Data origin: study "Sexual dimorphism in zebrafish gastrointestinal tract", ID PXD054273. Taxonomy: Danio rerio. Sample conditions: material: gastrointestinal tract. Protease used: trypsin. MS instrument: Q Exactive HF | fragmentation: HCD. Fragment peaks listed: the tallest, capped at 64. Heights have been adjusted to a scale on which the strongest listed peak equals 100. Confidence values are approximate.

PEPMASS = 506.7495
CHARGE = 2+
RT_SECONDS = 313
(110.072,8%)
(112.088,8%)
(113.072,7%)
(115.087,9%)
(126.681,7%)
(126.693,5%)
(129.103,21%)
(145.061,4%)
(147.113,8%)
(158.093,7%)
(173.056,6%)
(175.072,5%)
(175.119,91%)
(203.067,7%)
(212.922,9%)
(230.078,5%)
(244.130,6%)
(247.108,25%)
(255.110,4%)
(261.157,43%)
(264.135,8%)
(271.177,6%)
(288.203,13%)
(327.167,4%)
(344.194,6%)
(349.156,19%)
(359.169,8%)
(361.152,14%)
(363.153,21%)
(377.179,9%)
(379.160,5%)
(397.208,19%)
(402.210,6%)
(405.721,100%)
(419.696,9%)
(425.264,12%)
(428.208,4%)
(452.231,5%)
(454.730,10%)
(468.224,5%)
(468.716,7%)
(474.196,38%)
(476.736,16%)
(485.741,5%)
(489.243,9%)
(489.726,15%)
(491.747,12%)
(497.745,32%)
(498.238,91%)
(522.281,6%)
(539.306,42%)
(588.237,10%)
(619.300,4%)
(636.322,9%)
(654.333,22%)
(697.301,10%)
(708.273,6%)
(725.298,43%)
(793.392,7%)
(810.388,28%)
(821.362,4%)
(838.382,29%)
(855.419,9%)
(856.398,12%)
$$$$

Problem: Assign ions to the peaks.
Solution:
Imm-H	110.072
Imm-R-NH3	112.088
y1-NH3	158.093
a2	175.072
y1	175.119
b2	203.067
internal DN	230.078
y2-NH3	271.177
y2	288.203
b3	359.169
b6²⁺	363.153
y6-NH3²⁺	397.208
y6²⁺	405.721
b7²⁺	419.696
y3	425.264
b4	474.196
p-H2O²⁺	497.745
p-NH3²⁺	498.238
y4-NH3	522.281
y4	539.306
b5	588.237
y5-H2O	636.322
y5	654.333
a6	697.301
b6-NH3	708.273
b6	725.298
a7	810.388
b7-NH3	821.362
b7	838.382

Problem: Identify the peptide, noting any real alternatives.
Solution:
1. SDRDNHIR, confident, 99%

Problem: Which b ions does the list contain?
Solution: b2, b3, b4, b5, b6 and b7.

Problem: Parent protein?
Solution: Metalloendopeptidase (npsn, F1REP3), residues 190 to 197.